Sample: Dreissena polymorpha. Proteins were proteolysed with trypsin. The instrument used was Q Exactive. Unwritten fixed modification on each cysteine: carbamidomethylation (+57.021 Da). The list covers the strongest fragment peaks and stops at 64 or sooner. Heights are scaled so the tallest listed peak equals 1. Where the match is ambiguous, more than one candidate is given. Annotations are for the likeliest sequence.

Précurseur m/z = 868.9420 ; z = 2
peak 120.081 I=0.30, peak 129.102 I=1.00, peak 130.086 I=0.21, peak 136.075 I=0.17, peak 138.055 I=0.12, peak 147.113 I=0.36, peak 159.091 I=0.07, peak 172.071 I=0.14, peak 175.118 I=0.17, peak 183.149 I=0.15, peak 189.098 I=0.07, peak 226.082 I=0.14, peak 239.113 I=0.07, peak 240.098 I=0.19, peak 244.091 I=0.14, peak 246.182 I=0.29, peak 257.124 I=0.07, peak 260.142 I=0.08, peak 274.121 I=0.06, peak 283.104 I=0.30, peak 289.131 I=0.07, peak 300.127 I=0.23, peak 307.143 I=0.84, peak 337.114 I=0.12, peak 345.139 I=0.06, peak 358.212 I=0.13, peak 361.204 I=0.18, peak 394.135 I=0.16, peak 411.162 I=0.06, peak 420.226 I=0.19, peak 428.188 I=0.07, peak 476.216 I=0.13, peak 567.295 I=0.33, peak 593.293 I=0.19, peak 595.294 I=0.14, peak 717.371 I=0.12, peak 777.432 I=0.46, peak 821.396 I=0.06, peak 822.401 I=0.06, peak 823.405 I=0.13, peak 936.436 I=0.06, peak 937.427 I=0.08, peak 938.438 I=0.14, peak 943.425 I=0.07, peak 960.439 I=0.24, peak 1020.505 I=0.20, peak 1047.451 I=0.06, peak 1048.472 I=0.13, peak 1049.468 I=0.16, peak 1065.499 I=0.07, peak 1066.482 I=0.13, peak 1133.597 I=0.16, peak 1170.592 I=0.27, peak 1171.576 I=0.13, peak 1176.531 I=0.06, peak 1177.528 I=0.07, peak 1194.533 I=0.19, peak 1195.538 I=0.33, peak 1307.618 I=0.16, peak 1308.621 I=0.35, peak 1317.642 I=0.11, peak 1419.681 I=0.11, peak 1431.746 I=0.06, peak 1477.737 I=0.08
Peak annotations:
y1+	147.113
y2+	307.143
y3+	420.226
y4+	567.295
y6+	777.432
y8+	1020.505
y9+	1133.597
y12+	1477.737
b2+	260.142
b4+	476.216
b6+	717.371
b8+	960.439
b10+	1170.592
b11+	1317.642
y1-H2O+	129.102
y1-NH3+	130.086
y2-H2O+	289.131
b8-NH3+	943.425
int. TDQ	345.139
int. PIF	358.212
imm(F)	120.081
Candidates:
1) KMTDQINEPIFLCK	0.99
Modified residues: only the fixed ones; Chemical formula: C76H125N19O23S2; Precursor mass error: +3.3 ppm; Matched intensity: 48%; Bonds covered: 9 of 13; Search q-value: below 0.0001; Source protein: Asparagine--tRNA ligase, cytoplasmic (DPMN_115453, A0A9D4QSH3); Position in protein: 435-448; Taxon: Dreissena polymorpha; Order taken from the database: K1-M2, T3-D4, N7-E8, P9-I10
Probable second peptide in the scan: GNQQLEQDLDTMDVK/2 at m/z 867.40, with b2+ 172.071, y2+ 246.182, b3+ 300.127, y3+ 361.204, b4+ 428.188, y5+ 593.293, y8+ 936.436